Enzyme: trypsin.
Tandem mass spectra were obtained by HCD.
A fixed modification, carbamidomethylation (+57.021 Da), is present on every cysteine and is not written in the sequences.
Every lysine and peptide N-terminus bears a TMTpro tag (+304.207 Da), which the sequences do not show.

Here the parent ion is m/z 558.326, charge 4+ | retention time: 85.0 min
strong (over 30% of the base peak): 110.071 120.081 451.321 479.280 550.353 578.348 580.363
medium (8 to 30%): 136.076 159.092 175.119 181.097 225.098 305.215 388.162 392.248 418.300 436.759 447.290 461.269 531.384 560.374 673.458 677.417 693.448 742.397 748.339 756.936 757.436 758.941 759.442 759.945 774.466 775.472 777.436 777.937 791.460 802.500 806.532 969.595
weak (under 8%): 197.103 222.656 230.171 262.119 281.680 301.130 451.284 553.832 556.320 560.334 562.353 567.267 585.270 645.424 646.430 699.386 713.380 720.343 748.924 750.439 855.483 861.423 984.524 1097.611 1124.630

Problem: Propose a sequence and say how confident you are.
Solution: SSVVGGFVSHYLLEK
Posterior probability: 0.99

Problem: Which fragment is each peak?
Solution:
* 110.071 = H immonium
* 120.081 = F immonium
* 136.076 = Y immonium
* 197.103 = internal SH-CO
* 225.098 = internal SH
* 262.119 = internal GGF
* 281.680 = y2-H2O++
* 301.130 = internal HY
* 305.215 = whole tag
* 388.162 = internal SHY
* 392.248 = b1
* 451.284 = a2
* 451.321 = y1
* 461.269 = b2-H2O
* 479.280 = b2
* 550.353 = a3
* 553.832 = y6++
* 560.334 = b3-H2O
* 562.353 = y2-H2O
* 578.348 = b3
* 580.363 = y2
* 677.417 = b4
* 693.448 = y3
* 748.924 = y10++
* 777.436 = y11++
* 777.937 = y11++ 13C
* 791.460 = b6
* 806.532 = y4
* 969.595 = y5
* 1124.630 = b9